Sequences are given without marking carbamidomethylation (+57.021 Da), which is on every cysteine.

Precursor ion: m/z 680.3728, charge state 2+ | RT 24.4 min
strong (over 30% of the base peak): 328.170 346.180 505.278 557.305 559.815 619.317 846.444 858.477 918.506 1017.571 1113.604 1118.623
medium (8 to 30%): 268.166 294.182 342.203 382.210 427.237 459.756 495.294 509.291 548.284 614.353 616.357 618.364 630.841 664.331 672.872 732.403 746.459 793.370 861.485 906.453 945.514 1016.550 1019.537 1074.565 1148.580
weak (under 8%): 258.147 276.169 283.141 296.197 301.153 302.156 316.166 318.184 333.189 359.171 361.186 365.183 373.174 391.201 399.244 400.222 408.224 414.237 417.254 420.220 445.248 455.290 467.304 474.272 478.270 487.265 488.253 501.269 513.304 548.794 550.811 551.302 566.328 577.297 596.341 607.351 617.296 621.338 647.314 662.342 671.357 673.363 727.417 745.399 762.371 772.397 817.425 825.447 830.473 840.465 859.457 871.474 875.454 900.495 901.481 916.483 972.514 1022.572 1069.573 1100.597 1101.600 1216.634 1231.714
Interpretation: VFPAVNIAQSGTR
Certainty: 0.99
PTMs: none
Formula: C60H98N18O18
Share of listed intensity explained: 28%
Cleavages seen: 11 of 12
Species: Myxococcus xanthus
Stretches of unproven order: T12-R13
Peaks accounted for:
mz,ion
268.17,PAV internal
276.17,y2
301.15,y6-H2O++
316.17,y3-NH3
333.19,y3
382.21,PAVN internal
400.22,IAQS internal
420.22,y4
495.29,PAVNI internal
548.28,y5
548.79,y11-NH3++
557.31,y11++
566.33,PAVNIA internal
619.32,y6
630.84,y12++
732.40,y7
846.44,y8
945.51,y9
1016.55,y10
1113.60,y11

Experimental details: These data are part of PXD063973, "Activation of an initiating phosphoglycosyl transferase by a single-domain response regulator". The origin of the sample is Myxococcus xanthus DK 1622. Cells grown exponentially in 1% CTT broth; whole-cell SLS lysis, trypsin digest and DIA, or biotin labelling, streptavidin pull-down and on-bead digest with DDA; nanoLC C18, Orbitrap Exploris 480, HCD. Sample details: strain: DK1622 background; material: cells. The protease here was trypsin. Acquisition details: instrument Orbitrap Exploris 480, fragmentation HCD.